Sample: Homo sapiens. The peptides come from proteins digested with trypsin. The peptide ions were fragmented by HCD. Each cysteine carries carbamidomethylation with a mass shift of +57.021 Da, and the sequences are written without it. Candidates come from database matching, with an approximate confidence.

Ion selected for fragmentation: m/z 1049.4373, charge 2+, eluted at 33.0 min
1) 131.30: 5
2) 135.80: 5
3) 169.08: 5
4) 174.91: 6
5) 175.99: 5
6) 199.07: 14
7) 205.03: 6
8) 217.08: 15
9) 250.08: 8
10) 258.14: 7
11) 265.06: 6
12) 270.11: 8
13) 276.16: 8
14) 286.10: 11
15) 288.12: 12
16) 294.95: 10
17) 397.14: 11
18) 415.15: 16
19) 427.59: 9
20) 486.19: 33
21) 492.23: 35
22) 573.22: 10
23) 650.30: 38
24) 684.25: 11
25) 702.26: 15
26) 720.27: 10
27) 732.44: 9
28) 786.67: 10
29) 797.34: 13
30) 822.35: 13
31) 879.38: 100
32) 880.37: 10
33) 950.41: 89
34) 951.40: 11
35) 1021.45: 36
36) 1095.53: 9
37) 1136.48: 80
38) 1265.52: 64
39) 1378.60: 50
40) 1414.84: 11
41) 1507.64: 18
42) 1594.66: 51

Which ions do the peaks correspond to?
b2-H2O 199.07; b2 217.08; y2-H2O 258.14; internal SEA-H2O 270.11; y2 276.16; b3-H2O 286.10; internal SEA 288.12; b4-H2O 415.15; b5-H2O 486.19; y4 492.23; b6-H2O 573.22; y6 650.30; b7-H2O 702.26; b7 720.27; y8 822.35; y9 879.38; y10 950.41; y11 1021.45; y12 1136.48; y13 1265.52; y14 1378.60; y15 1507.64; y16 1594.66

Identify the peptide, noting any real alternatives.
{"ESSEASQ(deam)LEDAAGGDSASEEK": 0.99}

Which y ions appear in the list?
y2, y4, y6, y8, y9, y10, y11, y12, y13, y14, y15 and y16.